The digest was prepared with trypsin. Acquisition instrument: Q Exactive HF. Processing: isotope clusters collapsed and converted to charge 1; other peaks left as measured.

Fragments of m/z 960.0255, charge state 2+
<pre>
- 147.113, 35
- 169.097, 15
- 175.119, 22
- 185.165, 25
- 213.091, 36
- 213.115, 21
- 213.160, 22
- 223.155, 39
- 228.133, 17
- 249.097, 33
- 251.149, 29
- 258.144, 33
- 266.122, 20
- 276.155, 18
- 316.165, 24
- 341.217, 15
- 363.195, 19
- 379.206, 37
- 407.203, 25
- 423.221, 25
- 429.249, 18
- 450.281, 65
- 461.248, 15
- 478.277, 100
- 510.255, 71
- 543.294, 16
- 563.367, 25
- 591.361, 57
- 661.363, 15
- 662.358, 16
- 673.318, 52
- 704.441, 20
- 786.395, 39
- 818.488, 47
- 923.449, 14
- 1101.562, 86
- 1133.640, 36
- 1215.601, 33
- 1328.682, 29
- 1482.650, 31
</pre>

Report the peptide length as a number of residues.
The peptide is 16 residues long.

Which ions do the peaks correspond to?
{"y1": 147.113, "y2": 276.155, "y3": 423.221, "y4": 510.255, "y5": 673.318, "y6": 786.395, "y9": 1101.562, "y10": 1215.601, "y11": 1328.682, "b2": 213.160, "b3": 341.217, "b4": 478.277, "b5": 591.361, "b6": 704.441, "b7": 818.488, "b10": 1133.640, "y2-H2O": 258.144, "b4-NH3": 461.248, "a2": 185.165, "a4": 450.281, "a5": 563.367, "internal PA": 169.097, "internal HI-CO": 223.155, "internal LN": 228.133, "internal HI": 251.149, "internal QH": 266.122, "internal PAF": 316.165, "internal LQH": 379.206, "internal PAFL": 429.249}

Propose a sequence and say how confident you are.
VLQHILNPAFLYSFEK, very strong, 99%

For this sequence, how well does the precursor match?
Expected m/z 960.0249; deviation +0.6 ppm.

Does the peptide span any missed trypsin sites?
None.

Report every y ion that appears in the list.
y1, y2, y3, y4, y5, y6, y9, y10 and y11.

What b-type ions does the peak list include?
b2, b3, b4, b5, b6, b7 and b10.